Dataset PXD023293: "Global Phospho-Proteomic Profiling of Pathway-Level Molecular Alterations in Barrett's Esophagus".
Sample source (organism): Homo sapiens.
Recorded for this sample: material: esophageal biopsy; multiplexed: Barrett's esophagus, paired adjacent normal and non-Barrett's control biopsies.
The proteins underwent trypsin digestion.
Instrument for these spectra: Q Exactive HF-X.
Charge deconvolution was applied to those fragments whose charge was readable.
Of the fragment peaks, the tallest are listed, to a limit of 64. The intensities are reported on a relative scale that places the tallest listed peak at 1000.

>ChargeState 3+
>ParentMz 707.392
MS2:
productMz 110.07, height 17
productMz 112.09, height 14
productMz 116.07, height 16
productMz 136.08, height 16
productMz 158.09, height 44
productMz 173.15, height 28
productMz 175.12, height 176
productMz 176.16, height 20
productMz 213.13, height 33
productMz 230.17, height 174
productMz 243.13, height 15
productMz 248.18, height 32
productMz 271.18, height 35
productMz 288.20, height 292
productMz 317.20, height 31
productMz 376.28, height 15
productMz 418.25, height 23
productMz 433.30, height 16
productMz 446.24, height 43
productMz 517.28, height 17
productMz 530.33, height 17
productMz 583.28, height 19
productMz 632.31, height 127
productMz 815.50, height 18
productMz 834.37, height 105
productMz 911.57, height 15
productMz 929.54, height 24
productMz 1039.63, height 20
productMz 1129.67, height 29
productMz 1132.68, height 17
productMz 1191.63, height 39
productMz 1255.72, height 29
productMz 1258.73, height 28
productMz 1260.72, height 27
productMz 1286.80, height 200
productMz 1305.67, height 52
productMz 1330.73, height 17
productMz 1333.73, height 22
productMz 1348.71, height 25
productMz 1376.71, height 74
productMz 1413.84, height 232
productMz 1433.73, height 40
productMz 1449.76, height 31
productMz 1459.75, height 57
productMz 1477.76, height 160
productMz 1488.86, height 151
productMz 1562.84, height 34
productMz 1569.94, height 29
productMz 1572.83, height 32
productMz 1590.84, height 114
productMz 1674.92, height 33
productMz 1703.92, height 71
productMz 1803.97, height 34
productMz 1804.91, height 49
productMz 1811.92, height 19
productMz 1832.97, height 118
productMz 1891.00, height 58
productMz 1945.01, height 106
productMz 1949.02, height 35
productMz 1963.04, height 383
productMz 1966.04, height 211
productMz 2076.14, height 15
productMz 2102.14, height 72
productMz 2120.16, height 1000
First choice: (+229.16)-SEADSDK(+229.16)NATILELR, firm
Modifications: a TMT 6/10/11-plex tag on the N-terminus and a TMT 6/10/11-plex tag on K7
Molecular formula: C84[13C]8H156N22[15N]2O32
Matched intensity: 67%
Backbone bonds with an ion: 13 of 14
Protein match: Desmoplakin (DSP, P15924)
Measured neutral mass: 2119.154 Da
Order not shown by the fragments: S5-D6
Peak assignments: 112.09 = imm R-NH3; 158.09 = y1-NH3; 175.12 = y1; 230.17 = intact tag; 243.13 = int LE; 271.18 = y2-NH3; 288.20 = y2; 317.20 = b1; 418.25 = a2; 446.24 = b2; 517.28 = b3; 530.33 = y4; 632.31 = b4; 815.50 = y7; 834.37 = b6; 929.54 = y8; 1191.63 = b7; 1286.80 = y9; 1305.67 = b8; 1348.71 = a9; 1376.71 = b9; 1449.76 = a10; 1459.75 = b10-H2O; 1477.76 = b10; 1488.86 = y11; 1562.84 = a11; 1572.83 = b11-H2O; 1590.84 = b11; 1674.92 = y13; 1703.92 = b12; 1803.97 = y14; 1832.97 = b13; 2120.16 = precursor